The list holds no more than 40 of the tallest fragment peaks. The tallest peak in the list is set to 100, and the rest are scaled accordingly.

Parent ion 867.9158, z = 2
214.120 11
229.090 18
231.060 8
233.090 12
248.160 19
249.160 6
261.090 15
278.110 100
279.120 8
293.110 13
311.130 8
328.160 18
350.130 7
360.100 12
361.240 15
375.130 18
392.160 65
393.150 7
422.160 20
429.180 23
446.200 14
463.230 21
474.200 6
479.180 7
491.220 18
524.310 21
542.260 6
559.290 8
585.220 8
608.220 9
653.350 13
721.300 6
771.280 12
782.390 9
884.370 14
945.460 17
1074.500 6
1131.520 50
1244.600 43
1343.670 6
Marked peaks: {"y2 +TK": 248.160, "y3 +I": 361.240, "y4 +Y": 524.310, "y5 +E": 653.350, "y6 +E": 782.390, "y7 +Y": 945.460, "y8 +E": 1074.500, "y9 +G": 1131.520, "y10 +L": 1244.600, "y11 +V": 1343.670, "b2 +YN": 278.110, "b3 +N": 392.160, "b4 +V": 491.220, "b2-NH3": 261.090, "b3-NH3": 375.130, "b4-NH3": 474.200, "a4": 463.230, "int(NV)": 214.120, "int(EY)": 293.110, "int(NNV)": 328.160, "int(GEYE)": 479.180, "int(YEEY)": 585.220}
Top hit: YNNVLGEYEEYITK (almost certain)
Mass error: +1.3 ppm
Share of listed intensity explained: 72%
Bonds covered: 11 of 13
Protein: Ornithine aminotransferase, mitochondrial (Oat, P04182)
Location: 116-129
Organism: Rattus norvegicus
Residues whose order the peaks leave open: Y1-N2, T13-K14

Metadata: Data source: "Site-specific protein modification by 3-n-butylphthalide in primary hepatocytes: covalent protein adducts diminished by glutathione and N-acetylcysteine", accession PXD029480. The specimen is from Rattus norvegicus. The study compares the hepatotoxicity of 3-n-butylphthalide and its major metabolites in primary human and rat hepatocytes, and maps covalent protein adducts formed by the reactive metabolite 3-OH-NBP. It also tests whether glutathione or N-acetylcysteine reduces these adducts. The single deposited run appears to be a control sample from rat hepatocytes. Protease used: trypsin. Acquisition instrument: Q Exactive HF-X.